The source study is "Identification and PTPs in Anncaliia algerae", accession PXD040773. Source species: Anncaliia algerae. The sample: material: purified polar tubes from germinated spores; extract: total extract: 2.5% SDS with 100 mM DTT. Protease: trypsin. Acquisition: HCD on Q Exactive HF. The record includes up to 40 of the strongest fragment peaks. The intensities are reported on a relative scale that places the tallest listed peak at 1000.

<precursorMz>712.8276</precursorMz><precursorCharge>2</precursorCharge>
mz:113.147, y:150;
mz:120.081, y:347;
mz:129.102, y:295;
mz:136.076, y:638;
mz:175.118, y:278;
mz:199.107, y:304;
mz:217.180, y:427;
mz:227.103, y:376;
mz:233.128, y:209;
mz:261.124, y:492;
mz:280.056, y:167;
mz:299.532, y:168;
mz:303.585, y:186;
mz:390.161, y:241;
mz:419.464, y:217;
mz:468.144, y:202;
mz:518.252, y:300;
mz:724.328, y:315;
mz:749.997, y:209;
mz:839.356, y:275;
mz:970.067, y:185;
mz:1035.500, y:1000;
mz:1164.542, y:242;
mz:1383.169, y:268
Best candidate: YPEPVDEWFSR 99%
Modified residues: none
Calculated monoisotopic mass: 1423.6408 Da
Share of listed intensity explained: 67%
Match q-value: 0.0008
Protein: Glycoside hydrolase family 19 catalytic domain-containing protein (H312_01834, A0A059F0N9)
Protein positions: 151-161
Protein's organism: Anncaliia algerae
Peak assignments: y8 1035.500; imm. Y 136.076; b2 261.124; int. PE 227.103; imm. F 120.081; y5 724.328; int. PE-CO 199.107; y8^2 518.252; y1 175.118; y6 839.356; y9 1164.542; b3 390.161; a2 233.128